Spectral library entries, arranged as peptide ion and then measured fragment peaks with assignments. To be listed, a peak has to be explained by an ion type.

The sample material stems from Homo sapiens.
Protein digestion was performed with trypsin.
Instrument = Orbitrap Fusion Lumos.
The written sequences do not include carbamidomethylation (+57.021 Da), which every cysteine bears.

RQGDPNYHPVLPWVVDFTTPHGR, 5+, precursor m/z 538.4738
110.071 7 immonium H
120.081 11 immonium F
159.092 13 immonium W
197.128 6 internal PV
215.103 9 internal VD
232.140 6 y2
256.144 7 internal PW-CO
284.139 13 internal PW
343.842 6 y9+++
408.212 18 y7++
457.215 19 b4
465.725 21 y8++
466.254 49 y4
484.720 23 b8++
515.259 16 y9++
567.299 23 y5
582.781 44 b10++
639.323 100 b11++
668.347 24 y6
687.851 7 b12++
780.890 27 b13++
815.417 11 y7
830.422 9 b14++
930.442 15 y8
968.436 13 b8
Confidence in the match: almost certain, 99%